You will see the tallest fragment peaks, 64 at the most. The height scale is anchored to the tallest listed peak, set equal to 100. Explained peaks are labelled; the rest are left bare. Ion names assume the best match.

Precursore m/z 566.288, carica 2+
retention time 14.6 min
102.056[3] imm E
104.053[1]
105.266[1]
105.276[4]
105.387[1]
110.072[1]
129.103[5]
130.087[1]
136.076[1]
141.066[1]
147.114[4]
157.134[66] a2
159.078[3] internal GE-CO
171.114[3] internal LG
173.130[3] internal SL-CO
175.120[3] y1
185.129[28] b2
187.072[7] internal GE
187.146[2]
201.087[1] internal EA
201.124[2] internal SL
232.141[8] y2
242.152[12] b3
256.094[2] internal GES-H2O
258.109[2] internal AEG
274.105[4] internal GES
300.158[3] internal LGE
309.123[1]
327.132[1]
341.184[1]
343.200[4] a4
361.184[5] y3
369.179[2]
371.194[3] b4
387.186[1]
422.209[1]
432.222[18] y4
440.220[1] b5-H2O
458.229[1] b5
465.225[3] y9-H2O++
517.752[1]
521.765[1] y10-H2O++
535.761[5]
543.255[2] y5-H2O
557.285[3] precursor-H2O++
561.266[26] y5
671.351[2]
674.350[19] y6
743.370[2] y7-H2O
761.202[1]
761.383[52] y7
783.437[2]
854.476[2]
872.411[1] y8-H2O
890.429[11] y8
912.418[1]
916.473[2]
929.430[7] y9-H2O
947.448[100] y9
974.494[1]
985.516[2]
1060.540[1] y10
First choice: ALGESLEAEGR
Estimated confidence: very high
Close rivals: none found
Modified residues: none
Molecular formula: C46H78N14O19
Monoisotopic mass: 1130.5568 Da
Precursor neutral mass: 1130.561 Da

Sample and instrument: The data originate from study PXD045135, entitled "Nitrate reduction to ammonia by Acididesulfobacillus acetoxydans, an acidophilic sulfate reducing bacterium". This one is from Acididesulfobacillus acetoxydans. Sample details: strain: DSM 29876; material: cells; medium: anoxic basal medium with glycerol and yeast extract; time: mid-exponential phase; treatment: nitrate as electron acceptor (20 mM nitrate). Protease used: trypsin. Fragmentation by HCD; spectra measured on Orbitrap Exploris 480.